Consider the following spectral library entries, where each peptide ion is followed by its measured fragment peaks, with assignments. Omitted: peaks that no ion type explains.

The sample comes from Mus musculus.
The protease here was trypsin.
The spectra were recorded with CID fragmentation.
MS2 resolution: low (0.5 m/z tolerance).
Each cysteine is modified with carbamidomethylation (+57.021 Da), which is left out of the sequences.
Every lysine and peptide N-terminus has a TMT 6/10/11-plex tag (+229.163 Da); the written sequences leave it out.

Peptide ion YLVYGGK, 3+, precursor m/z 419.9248
136.02	3	imm. Y
376.17	86	y(1)
377.10	14	y(1) M+1
385.14	30	b(4) 2+
393.30	3	b(1)
413.93	15	precursor-H2O 3+
433.18	9	y(2) or y(6) 2+
441.74	100	b(6) 2+
489.19	12	b(2)-NH3
Estimated confidence: highly likely, 90%

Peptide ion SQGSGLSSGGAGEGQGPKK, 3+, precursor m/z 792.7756
376.31	8	y(1)
415.93	6	y(3) 2+
444.40	29	y(4) 2+
486.91	3	b(9)-H2O 2+
502.27	4	b(3)
508.47	4	y(5) 2+
536.99	69	y(6) 2+
589.25	8	b(4)
601.48	8	y(7) 2+
630.05	21	y(8) 2+
646.23	7	b(5)
665.52	10	y(9) 2+
694.01	11	y(10) 2+
722.32	10	y(11) 2+
741.27	9	b(6)-H2O
759.35	20	b(6)
766.20	16	y(12) 2+
787.07	100	precursor-H2O 3+
809.73	24	y(13) 2+
830.46	11	y(3)
831.43	5	y(3) M+1
846.35	10	b(7)
866.20	5	y(14) 2+
887.41	22	y(4)
888.57	9	y(4) M+1
894.69	13	y(15) 2+
933.36	9	b(8)
966.89	25	y(17) 2+
1000.90	9	b(18) 2+
1030.94	13	y(18) 2+
1047.36	5	b(10)
1072.56	9	y(6)
1101.43	23	b(11)-NH3
1118.37	8	b(11)
1119.29	4	b(11) M+1
1175.55	5	b(12)
1304.55	17	b(13)
1305.53	10	b(13) M+1
1489.56	6	b(15)
1490.60	5	b(15) M+1
Estimated confidence: almost certain, 99%

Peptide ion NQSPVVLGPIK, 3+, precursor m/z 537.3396
293.77	45	y(3) 2+
322.30	11	y(4) 2+
376.19	9	y(1)
378.72	13	y(5) 2+
427.80	18	b(6) 2+
484.27	43	b(7) 2+
489.24	3	y(2)
512.78	100	b(8) 2+
586.24	41	y(3)
587.36	6	y(3) M+1
617.63	4	b(10) 2+
643.15	24	y(4)
644.15	5	y(4) M+1
854.34	9	b(6)
967.41	5	b(7)
1024.38	16	b(8)
1025.42	4	b(8) M+1
Estimated confidence: almost certain, 99%

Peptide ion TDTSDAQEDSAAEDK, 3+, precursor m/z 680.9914
331.31	16	b(1)
346.21	60	y(4) 2+
376.27	14	y(1)
491.27	44	y(2)
492.32	5	y(2) M+1
529.26	10	b(3)-H2O
596.74	10	b(9) 2+
620.30	36	y(3)
631.16	13	b(10)-H2O 2+
640.24	13	b(10) 2+
666.81	100	b(11)-H2O 2+
675.17	38	precursor-H2O 3+
691.31	31	y(4)
711.30	90	b(12) 2+
766.87	5	b(13)-H2O 2+
775.85	55	b(13) 2+
948.24	6	b(7)
Estimated confidence: almost certain, 99%

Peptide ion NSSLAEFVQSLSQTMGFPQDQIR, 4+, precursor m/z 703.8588
378.74	54	y(6) 2+
416.15	10	y(3)
452.26	15	y(7) 2+
480.73	12	y(8) 2+
531.08	8	y(4)
546.32	10	y(9) 2+
596.79	8	y(10) 2+
659.00	8	y(5)
660.51	10	y(11) 2+
747.04	16	b(12) 2+
756.15	100	y(6)
757.22	33	y(6) M+1
760.64	9	y(13) 2+
804.49	30	y(14) 2+
831.18	13	b(6)
832.11	4	b(6) M+1
852.29	14	b(14)-H2O 2+
868.52	46	y(15) 2+
903.20	5	y(7)
918.08	33	y(16) 2+
946.50	12	b(16)-H2O 2+
955.66	69	b(16) 2+
960.23	23	y(8)
978.26	8	b(7)
979.15	4	b(7) M+1
991.46	3	y(17) 2+
1019.90	6	b(17)-H2O 2+
1029.25	34	b(17) 2+
Estimated confidence: almost certain, 99%